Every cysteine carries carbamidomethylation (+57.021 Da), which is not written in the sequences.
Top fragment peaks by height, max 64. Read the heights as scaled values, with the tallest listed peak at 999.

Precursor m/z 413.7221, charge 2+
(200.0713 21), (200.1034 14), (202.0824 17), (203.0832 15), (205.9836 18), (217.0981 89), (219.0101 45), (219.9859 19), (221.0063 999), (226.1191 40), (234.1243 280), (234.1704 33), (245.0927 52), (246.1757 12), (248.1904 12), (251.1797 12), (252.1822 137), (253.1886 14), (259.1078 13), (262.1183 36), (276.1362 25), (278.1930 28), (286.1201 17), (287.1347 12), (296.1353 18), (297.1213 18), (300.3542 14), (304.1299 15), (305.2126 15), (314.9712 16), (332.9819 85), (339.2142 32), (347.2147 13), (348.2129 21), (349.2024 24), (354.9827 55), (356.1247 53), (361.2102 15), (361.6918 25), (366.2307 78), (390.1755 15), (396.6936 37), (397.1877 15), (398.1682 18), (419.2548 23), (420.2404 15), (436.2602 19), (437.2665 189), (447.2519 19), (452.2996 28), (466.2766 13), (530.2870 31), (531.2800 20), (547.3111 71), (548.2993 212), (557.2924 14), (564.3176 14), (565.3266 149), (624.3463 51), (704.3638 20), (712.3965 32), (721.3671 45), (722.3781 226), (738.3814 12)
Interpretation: NFQANTK[Label:2H(4)] (confidence 0.99)
Mods: a SILAC label on K7
Formula: C35H51[2H]4N11O12
Monoisotopic mass: 825.4283 Da
Precursor error: +1.7 ppm
Share of listed intensity explained: 37%
Cleavages seen: 5 of 6
Species: Homo sapiens
Neutral mass: 825.430 Da
Residues whose order the peaks leave open: T6-K7
Assigned peaks: 234.12 = a2 | 234.17 = y2-H2O | 245.09 = b2-NH3 | 252.18 = y2 | 262.12 = b2 | 287.13 = int. ANT | 348.21 = y3-H2O | 349.20 = y3-NH3 | 366.23 = y3 | 390.18 = b3 | 419.25 = y4-H2O | 420.24 = y4-NH3 | 437.27 = y4 | 547.31 = y5-H2O | 548.30 = y5-NH3 | 565.33 = y5 | 712.40 = y6

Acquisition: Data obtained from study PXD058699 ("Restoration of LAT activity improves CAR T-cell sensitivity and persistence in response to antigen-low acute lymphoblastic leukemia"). The sample under study is from Homo sapiens. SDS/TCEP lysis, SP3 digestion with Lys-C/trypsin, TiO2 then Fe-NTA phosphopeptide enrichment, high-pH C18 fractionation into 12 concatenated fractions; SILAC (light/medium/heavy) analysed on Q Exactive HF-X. Conditions of this sample: strain: Jurkat (CD22BBz CAR clone) co-incubated with NALM6; material: cells; time: 15 min co-incubation; extract: phosphopeptides (TiO2 and Fe-NTA enrichment); fraction: high pH fraction 11. The sample was digested using trypsin. Peptides were fragmented with HCD and the spectra were recorded on Q Exactive HF-X.